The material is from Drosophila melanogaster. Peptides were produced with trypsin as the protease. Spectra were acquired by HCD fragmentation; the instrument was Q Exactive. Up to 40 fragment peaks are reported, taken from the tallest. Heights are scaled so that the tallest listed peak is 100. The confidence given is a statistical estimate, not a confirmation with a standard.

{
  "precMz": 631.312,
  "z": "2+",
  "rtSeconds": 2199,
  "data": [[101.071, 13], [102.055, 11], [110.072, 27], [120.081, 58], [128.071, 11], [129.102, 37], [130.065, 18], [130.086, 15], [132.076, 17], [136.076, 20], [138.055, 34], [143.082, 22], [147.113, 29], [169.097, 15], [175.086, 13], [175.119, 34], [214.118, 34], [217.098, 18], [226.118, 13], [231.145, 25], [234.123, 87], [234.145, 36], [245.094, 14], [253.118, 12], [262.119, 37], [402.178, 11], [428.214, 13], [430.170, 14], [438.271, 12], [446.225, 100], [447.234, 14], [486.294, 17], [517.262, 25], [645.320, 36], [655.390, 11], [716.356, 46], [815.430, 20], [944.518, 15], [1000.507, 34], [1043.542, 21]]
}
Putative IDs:
1. NFGGAVAGAAPDSK: 99%
PTMs: none | Explained intensity: 61% | Cleavages seen: 8 of 13 | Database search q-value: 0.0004 | Taxon: Drosophila melanogaster | Observed mass: 1260.609 Da | Specificity: one end was not made by the enzyme
Explained peaks:
120.081,immonium F
129.102,y1-H2O
130.086,y1-NH3
143.082,internal AA
147.113,y1
169.097,internal AP
234.123,a2
234.145,y2
245.094,b2-NH3
262.119,b2
428.214,y4-H2O
430.170,b5-NH3
446.225,y4
517.262,y5
645.320,y7
716.356,y8
815.430,y9
1000.507,y12